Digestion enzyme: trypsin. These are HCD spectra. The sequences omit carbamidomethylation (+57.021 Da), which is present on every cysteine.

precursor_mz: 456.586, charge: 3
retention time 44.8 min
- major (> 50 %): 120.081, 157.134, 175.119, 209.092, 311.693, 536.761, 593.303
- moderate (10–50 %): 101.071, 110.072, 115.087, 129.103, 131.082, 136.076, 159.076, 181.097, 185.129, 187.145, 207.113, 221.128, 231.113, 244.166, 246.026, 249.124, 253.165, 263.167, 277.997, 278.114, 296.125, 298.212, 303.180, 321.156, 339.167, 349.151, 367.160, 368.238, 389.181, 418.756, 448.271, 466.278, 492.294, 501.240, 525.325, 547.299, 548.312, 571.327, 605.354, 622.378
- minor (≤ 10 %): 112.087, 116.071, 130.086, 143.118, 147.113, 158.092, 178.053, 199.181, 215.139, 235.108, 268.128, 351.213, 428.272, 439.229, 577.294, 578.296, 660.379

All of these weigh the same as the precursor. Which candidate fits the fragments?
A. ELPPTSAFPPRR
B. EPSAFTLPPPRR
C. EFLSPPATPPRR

B, peptide EPSAFTLPPPRR. The number of matched b and y ions is 4 for A, 10 for B and 4 for C.

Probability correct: 0.99
Matched peaks: 311.693 = y5 2+ | 175.119 = y1 | 120.081 = imm(F) | 209.092 = b2-H2O | 622.378 = y5 | 296.125 = b3-H2O | 492.294 = y8 2+ | 187.145 = int(TL-CO) | 263.167 = y4 2+ | 131.082 = int(SA-CO) | 525.325 = y4 | 231.113 = int(FT-H2O) | 249.124 = int(FT) | 605.354 = y5-NH3 | 571.327 = y10 2+ | 159.076 = int(SA) | 418.756 = y7 2+ | 368.238 = y6 2+ | 367.160 = b4-H2O | 221.128 = int(FT-CO) | 303.180 = y5-NH3 2+ | 158.092 = y1-NH3 | 428.272 = y3 | 112.087 = imm(R-NH3) | 215.139 = int(TL) | 351.213 = int(PPR)